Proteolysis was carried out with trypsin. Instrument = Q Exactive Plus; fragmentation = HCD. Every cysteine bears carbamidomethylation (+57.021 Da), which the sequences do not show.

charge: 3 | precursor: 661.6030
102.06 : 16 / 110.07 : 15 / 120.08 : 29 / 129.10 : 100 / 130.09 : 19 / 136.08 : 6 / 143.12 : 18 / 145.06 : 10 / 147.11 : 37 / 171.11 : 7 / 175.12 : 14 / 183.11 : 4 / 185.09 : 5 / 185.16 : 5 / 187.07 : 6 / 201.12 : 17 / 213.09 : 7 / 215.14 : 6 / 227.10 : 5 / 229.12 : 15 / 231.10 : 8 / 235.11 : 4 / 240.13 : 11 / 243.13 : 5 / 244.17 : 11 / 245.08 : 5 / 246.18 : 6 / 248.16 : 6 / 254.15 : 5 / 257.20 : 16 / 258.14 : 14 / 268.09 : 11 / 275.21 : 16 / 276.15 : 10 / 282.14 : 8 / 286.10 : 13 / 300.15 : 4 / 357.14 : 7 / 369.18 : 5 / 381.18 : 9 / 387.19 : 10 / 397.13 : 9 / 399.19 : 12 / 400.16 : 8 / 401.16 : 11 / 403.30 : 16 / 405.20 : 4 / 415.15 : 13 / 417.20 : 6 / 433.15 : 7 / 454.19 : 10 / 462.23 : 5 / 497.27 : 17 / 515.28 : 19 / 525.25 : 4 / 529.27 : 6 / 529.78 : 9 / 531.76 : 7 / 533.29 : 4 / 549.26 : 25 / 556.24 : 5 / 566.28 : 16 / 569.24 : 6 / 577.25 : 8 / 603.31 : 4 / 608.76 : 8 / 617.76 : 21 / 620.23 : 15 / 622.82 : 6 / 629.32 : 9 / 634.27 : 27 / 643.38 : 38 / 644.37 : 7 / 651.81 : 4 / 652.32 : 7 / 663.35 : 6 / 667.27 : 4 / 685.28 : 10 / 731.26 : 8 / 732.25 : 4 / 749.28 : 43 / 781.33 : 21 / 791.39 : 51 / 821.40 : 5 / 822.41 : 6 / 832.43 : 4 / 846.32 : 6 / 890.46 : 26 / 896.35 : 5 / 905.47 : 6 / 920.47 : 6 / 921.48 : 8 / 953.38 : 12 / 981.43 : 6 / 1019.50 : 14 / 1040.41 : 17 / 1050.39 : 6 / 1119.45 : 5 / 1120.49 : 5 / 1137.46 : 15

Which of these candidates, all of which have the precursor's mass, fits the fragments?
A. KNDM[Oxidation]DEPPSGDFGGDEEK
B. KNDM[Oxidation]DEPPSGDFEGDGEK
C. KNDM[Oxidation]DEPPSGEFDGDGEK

Final answer: A, KNDM[Oxidation]DEPPSGDFGGDEEK. Matched ions (b and y): 15 for A, 13 for B and 11 for C.

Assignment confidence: confident, 99%
Identified fragments: 102.06 Imm-E | 120.08 Imm-F | 129.10 y1-H2O | 130.09 y1-NH3 | 147.11 y1 | 258.14 y2-H2O | 276.15 y2 | 282.14 internal PPS | 357.14 internal PSGD | 387.19 y3-H2O | 405.20 y3 | 454.19 internal PPSGD | 556.24 b5-CH4SO | 569.24 y11^2 | 577.25 y5 | 608.76 y12-H2O^2 | 617.76 y12^2 | 620.23 b5 | 634.27 y6 | 685.28 b6-CH4SO | 731.26 b6-H2O | 732.25 b6-NH3 | 749.28 b6 | 781.33 y7 | 846.32 b7 | 896.35 y8 | 953.38 y9 | 1040.41 y10 | 1119.45 y11-H2O | 1137.46 y11